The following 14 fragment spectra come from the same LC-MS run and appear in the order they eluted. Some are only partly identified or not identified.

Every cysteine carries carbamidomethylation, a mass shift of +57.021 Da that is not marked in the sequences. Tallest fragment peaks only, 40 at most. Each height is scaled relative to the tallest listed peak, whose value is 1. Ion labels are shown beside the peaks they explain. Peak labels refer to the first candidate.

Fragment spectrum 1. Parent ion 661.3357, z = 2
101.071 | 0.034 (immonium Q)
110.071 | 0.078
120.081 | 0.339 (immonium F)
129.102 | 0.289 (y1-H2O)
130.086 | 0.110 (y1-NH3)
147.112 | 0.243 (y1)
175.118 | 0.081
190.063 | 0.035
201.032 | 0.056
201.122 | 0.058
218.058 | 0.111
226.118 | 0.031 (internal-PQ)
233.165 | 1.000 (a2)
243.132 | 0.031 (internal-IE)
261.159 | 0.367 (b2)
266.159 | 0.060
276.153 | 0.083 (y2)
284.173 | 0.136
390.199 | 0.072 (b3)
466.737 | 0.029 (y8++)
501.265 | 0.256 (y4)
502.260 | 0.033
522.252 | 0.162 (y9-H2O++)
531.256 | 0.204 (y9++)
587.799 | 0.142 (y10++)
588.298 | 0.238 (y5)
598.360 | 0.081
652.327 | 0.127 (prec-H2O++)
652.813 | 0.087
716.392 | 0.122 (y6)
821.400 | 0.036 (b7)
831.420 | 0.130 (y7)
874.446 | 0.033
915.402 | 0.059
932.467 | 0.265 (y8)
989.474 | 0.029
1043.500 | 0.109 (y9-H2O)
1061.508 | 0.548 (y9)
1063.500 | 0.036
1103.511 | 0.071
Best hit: FIETDKSPQEK [confident, 99%]
Precursor error: +0.5 ppm

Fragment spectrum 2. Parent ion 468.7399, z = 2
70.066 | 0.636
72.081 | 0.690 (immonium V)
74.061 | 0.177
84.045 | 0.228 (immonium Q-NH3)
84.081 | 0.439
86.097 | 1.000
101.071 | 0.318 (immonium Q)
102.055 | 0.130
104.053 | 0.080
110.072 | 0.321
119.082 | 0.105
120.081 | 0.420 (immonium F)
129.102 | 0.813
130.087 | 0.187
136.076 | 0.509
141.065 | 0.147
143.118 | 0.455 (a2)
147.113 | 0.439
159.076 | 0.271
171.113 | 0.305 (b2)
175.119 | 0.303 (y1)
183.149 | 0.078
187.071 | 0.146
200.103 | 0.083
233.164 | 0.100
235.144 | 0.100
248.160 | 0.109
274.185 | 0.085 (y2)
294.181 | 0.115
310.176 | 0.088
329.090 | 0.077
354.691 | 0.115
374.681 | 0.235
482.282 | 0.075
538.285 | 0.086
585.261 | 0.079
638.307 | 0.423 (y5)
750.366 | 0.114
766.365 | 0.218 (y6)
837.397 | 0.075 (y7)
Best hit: VAQGCFVR [confident, 99%]
Precursor error: +0.6 ppm

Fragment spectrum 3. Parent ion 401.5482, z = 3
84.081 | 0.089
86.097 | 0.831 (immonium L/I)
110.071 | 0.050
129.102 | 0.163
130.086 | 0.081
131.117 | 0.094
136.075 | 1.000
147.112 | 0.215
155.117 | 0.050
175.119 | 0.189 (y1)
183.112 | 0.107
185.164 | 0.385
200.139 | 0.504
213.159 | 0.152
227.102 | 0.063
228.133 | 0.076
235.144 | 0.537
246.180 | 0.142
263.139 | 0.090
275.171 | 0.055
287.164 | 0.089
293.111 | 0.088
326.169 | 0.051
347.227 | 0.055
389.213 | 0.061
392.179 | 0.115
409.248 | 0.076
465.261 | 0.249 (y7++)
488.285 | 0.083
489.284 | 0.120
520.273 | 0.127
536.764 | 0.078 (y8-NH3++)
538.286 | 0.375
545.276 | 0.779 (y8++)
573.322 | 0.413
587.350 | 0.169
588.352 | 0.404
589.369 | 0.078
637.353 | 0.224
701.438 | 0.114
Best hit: LCNREELLR [probable, 90%]
Precursor error: -0.8 ppm
Probably mixed in: VLVVNAGK (2+, m/z 400.26): 147.112 y1 | 213.159 b2 | 275.171 y3 | 389.213 y4 | 488.285 y5 | 587.350 y6

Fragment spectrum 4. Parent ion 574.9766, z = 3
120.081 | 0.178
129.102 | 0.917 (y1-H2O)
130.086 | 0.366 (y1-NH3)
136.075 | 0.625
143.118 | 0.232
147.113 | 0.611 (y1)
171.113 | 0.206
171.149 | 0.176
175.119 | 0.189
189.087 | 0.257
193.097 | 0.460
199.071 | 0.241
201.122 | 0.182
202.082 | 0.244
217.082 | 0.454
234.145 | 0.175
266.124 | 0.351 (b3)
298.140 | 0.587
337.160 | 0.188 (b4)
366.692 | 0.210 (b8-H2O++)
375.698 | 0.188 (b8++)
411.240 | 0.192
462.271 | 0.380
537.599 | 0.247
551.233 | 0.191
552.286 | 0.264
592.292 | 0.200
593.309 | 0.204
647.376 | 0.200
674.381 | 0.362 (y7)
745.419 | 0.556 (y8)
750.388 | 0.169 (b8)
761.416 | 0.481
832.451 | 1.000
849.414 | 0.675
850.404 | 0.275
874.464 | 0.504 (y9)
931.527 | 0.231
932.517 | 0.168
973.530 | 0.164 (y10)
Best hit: AGHAVDKAVEAVGNASVK [probable, 90%]
Precursor error: +1.1 ppm

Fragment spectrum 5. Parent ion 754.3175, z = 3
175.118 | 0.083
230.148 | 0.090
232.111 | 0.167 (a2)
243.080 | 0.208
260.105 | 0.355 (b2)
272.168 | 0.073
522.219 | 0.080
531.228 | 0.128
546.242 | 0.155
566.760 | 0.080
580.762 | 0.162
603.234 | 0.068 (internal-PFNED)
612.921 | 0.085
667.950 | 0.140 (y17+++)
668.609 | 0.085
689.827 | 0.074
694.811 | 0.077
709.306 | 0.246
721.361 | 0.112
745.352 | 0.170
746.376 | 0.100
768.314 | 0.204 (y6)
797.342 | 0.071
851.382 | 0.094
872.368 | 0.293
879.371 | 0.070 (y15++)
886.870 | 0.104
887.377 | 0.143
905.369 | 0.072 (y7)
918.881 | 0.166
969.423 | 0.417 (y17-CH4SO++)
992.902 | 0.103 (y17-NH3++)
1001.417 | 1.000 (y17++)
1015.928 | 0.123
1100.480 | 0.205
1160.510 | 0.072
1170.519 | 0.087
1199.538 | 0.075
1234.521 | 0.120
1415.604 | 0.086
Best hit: VCPM[+15.9949]NSAAEHKDHPFNEDF [possible, 60%]

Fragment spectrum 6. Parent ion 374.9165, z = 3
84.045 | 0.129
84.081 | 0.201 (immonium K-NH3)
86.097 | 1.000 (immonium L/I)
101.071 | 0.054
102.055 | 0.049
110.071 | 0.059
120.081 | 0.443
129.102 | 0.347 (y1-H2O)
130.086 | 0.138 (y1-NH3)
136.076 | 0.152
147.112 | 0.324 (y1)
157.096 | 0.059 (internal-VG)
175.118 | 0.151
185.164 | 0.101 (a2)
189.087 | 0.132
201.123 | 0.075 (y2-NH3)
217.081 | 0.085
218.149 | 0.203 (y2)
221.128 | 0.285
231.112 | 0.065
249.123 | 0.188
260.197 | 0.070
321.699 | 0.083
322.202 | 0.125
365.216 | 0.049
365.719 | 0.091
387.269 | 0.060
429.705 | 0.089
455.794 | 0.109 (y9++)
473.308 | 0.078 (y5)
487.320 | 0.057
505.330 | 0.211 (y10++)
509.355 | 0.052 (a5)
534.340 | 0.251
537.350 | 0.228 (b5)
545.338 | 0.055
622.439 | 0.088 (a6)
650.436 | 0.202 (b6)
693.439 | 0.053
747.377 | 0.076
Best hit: IVRPALVGVAK [confident, 99%]
Precursor error: -0.7 ppm

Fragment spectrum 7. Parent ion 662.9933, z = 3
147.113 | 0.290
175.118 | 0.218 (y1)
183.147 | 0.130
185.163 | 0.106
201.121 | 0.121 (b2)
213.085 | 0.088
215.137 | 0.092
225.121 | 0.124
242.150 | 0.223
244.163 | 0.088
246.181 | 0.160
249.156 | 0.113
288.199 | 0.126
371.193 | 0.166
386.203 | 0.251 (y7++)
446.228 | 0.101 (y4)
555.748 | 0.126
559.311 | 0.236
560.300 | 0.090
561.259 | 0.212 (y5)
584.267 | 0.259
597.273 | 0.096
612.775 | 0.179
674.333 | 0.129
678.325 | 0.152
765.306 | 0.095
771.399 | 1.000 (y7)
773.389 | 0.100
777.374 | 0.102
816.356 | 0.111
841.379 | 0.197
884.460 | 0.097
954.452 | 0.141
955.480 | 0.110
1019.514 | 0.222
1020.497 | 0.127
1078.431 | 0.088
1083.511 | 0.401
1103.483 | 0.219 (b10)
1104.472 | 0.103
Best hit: VTM[+15.9949]HALM[+15.9949]SEALPLDEAAR [probable, 90%]
Precursor error: +1.5 ppm
Probably mixed in: LQELYLM[+15.9949]NER (2+, m/z 662.83): 242.150 b2 | 371.193 b3 | 678.325 y5 | 841.379 y6 | 1083.511 y8

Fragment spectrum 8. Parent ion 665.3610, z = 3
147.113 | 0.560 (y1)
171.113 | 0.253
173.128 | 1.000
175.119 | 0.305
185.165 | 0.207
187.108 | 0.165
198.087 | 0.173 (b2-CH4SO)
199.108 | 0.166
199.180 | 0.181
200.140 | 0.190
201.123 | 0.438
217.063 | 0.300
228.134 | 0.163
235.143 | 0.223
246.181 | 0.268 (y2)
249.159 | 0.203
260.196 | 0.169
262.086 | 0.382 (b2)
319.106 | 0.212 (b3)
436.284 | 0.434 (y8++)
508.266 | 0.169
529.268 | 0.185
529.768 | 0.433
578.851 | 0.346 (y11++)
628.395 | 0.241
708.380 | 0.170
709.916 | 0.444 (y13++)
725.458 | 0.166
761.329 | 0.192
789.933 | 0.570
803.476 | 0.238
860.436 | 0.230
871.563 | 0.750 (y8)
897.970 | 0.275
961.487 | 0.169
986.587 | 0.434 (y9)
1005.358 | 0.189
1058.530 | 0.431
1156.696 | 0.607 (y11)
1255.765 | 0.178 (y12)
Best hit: M[+15.9949]NGASVYVGIDPSKTVIVK [confident, 99%]
Precursor error: +2.9 ppm

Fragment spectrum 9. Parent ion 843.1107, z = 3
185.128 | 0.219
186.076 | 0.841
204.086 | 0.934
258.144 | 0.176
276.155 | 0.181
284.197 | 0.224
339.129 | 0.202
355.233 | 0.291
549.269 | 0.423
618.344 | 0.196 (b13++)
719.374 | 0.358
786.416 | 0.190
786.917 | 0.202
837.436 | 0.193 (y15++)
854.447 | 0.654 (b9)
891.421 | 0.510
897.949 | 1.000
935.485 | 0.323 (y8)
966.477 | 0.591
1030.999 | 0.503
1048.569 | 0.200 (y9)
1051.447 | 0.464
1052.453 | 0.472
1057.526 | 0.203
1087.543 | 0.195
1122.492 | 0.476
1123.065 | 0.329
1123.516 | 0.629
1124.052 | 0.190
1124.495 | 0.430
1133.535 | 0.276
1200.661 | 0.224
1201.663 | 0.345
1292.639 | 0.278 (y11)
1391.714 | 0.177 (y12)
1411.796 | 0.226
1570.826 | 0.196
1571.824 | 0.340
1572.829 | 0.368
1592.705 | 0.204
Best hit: IGGLGNRGEPGKVDELSSQIMELK [possible, 55%]

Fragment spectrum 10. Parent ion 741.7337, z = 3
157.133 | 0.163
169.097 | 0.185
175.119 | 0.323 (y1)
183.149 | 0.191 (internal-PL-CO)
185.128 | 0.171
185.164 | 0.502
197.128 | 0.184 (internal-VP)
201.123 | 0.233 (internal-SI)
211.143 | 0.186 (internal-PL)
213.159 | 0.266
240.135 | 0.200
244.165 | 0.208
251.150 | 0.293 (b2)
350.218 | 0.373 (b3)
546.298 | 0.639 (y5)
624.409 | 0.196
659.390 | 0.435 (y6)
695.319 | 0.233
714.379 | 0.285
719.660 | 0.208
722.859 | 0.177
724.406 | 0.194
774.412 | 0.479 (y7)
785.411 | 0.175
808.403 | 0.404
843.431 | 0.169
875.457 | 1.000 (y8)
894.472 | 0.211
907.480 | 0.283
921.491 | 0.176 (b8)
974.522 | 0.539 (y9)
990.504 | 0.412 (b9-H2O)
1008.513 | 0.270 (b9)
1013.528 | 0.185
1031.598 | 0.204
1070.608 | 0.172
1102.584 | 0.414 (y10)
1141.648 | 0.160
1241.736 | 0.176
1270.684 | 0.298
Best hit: IHVPLTMESIQVTDLGTNVR [confident, 99%]
Precursor error: +2.9 ppm

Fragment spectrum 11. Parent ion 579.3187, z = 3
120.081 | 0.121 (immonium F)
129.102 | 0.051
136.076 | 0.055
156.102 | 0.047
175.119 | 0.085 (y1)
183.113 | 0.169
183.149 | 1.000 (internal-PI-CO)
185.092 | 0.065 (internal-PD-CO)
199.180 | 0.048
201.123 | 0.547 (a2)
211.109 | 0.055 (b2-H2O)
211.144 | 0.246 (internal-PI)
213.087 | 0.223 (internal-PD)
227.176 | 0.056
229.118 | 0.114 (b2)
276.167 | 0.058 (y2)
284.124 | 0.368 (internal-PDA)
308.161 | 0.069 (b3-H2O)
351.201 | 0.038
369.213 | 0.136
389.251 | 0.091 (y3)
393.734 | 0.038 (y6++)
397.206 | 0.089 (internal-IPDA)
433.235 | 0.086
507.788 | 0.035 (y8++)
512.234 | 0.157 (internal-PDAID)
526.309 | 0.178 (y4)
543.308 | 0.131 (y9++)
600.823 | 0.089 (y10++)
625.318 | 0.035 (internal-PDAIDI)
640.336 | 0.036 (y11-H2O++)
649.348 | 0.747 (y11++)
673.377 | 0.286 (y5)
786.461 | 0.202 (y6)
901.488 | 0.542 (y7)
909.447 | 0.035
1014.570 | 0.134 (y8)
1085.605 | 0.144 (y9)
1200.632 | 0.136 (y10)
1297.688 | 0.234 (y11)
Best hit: EVPIPDAIDIFHLTR [confident, 99%]
Precursor error: +2.2 ppm

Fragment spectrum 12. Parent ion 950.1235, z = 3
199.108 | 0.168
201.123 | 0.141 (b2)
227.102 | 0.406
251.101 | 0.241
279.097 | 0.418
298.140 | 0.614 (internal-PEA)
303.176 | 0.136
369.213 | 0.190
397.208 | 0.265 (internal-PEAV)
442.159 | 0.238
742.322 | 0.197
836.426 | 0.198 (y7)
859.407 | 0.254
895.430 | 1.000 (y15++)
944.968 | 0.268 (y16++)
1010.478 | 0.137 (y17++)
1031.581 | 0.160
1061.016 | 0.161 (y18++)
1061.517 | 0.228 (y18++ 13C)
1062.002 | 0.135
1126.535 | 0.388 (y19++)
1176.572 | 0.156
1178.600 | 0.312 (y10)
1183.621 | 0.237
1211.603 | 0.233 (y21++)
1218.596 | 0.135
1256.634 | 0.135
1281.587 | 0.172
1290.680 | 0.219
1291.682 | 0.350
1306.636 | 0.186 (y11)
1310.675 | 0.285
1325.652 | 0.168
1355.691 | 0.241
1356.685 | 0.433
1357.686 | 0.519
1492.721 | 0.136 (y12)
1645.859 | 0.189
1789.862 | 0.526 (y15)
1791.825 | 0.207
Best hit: SLPEAVMTMVPEAWQNDLTMATEKR [probable, 90%]
Precursor error: -4.2 ppm

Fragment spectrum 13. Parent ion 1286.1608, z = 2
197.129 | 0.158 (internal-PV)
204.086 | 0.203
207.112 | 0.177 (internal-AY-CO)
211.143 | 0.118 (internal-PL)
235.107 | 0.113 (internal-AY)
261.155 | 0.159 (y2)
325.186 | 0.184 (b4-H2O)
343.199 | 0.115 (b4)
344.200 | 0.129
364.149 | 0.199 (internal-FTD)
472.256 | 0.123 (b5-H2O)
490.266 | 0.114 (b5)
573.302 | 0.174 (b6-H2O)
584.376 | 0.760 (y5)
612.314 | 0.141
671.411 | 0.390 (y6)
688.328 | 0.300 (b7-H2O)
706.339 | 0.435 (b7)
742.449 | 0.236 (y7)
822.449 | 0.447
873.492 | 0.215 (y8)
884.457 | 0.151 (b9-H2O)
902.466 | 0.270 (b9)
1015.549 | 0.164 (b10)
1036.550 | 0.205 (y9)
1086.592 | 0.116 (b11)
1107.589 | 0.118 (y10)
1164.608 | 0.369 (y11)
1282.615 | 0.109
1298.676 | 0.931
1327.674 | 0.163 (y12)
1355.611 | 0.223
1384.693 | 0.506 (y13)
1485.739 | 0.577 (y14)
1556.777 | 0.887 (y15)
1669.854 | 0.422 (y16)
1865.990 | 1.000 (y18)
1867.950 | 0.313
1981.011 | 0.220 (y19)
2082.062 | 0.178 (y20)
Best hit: LGTAFTDPVIATGYGAYMASPLLNK [confident, 99%]
Precursor error: -0.8 ppm

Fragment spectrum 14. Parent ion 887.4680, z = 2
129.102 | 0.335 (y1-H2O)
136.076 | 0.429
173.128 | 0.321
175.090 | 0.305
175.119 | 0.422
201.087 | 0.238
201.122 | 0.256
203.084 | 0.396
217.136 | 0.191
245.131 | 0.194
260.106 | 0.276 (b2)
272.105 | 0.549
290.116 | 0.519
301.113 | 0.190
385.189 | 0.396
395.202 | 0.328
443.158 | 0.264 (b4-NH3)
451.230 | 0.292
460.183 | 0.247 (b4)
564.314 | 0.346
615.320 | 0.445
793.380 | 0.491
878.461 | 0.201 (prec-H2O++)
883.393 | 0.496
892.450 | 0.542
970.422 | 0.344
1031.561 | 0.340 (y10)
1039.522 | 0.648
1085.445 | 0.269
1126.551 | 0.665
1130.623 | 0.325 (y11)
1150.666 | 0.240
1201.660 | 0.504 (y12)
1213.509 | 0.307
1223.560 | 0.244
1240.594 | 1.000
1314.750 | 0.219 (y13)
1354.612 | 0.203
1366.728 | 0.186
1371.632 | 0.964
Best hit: QMAEIAVNAVMAVADLK [probable, 90%]
Precursor error: +2.8 ppm
Probably mixed in: AMSIMNSFVNDIFER (2+, m/z 887.42): 175.119 y1 | 203.084 b2 | 290.116 b3 | 451.230 y3 | 564.314 y4 | 793.380 y6 | 892.450 y7 | 1039.522 y8 | 1126.551 y9 | 1240.594 y10 | 1371.632 y11

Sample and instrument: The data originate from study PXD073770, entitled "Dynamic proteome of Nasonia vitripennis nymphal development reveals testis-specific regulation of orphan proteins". Sample species: Nasonia vitripennis. Protease used: trypsin. Instrument: Q Exactive HF.